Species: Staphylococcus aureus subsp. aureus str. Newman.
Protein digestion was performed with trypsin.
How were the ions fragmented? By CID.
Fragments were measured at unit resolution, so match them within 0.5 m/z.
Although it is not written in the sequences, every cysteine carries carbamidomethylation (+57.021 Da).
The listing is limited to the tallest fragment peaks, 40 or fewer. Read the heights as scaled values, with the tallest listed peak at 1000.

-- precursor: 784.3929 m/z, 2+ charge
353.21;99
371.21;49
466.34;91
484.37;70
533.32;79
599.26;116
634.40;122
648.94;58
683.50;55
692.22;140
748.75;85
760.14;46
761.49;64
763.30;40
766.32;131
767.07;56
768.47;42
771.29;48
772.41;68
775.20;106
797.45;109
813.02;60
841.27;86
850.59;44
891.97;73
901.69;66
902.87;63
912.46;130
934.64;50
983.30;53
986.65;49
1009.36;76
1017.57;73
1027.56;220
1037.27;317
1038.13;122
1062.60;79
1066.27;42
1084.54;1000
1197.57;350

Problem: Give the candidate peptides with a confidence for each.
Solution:
1) ALSVLGDDYTNMLR [99%]

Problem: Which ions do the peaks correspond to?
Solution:
533.32  y4
634.40  y5
797.45  y6
912.46  y7
1027.56  y8
1084.54  y9
1197.57  y10
599.26  y10++
648.94  y11++
692.22  y12++
748.75  y13++
371.21  b4
484.37  b5
934.64  b9
353.21  b4-H2O
466.34  b5-H2O
1017.57  b10-H2O
775.20  p-H2O++

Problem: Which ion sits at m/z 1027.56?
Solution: That's y8 at m/z 1027.56, in other words the last 8 residues (DDYTNMLR), charge 1+.

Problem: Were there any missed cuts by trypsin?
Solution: No.